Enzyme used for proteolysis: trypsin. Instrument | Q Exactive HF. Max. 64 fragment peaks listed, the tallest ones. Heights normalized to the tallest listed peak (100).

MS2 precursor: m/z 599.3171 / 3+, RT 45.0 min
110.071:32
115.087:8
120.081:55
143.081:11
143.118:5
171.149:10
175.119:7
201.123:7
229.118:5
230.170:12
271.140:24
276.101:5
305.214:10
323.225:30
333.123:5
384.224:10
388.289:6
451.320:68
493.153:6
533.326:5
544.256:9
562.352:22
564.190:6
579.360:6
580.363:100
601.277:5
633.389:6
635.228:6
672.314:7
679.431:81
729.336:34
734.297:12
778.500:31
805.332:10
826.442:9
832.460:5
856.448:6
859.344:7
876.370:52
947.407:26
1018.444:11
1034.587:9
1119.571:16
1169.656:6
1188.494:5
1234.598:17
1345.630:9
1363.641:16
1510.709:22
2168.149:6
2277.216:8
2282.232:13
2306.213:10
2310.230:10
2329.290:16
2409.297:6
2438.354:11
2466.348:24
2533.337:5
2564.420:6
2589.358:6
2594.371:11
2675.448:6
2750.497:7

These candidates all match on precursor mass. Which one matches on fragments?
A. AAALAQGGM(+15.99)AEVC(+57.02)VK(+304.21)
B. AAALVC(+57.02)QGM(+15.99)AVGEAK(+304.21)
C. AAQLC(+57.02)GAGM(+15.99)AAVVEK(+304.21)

Best fit: C

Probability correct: 0.99
Assigned peaks:
* 115.087 = a2
* 143.081 = b2
* 201.123 = VE-28 internal
* 229.118 = VE internal
* 271.140 = b3
* 276.101 = AGM(+15.99) internal
* 305.214 = tag ion
* 333.123 = GAGM(+15.99) internal
* 384.224 = b4
* 451.320 = y1
* 544.256 = b5
* 562.352 = y2-18
* 580.363 = y2
* 601.277 = b6
* 672.314 = b7
* 679.431 = y3
* 729.336 = b8
* 778.500 = y4
* 859.344 = b9-17
* 876.370 = b9
* 947.407 = b10
* 1018.444 = b11
* 1345.630 = b14